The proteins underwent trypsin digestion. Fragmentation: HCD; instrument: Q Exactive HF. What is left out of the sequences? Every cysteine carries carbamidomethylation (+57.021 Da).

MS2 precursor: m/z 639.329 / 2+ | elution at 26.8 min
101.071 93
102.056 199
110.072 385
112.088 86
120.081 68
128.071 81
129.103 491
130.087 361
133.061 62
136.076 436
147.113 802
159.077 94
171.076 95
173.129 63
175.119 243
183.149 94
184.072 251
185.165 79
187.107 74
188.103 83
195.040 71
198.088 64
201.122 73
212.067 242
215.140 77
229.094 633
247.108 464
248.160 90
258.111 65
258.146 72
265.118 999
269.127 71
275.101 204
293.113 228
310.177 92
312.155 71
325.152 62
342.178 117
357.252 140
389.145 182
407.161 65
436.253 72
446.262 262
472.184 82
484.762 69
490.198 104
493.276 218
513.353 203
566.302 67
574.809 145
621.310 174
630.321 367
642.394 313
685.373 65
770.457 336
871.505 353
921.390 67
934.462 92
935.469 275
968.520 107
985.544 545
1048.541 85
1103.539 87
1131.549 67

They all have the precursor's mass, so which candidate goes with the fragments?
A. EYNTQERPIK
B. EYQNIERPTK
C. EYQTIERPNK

Option: A; peptide: EYNTQERPIK. Totals of matched b and y ions: 13 for A, 7 for B and 6 for C.

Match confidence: very high, 99%
Fragment annotation:
mz,ion
265.118,a2
147.113,y1
985.544,y8
129.103,y1-H2O
136.076,imm. Y
630.321,p-H2O 2+
130.087,y1-NH3
871.505,y7
770.457,y6
642.394,y5
293.113,b2
493.276,y8 2+
275.101,b2-H2O
513.353,y4
102.056,a1
389.145,b3-H2O
574.809,y9 2+
357.252,y3
968.520,y8-NH3
490.198,b4-H2O
101.071,imm. Q
112.088,imm. R-NH3
436.253,y7 2+
484.762,y8-NH3 2+
1131.549,b9
566.302,y9-NH3 2+
407.161,b3
258.111,QE internal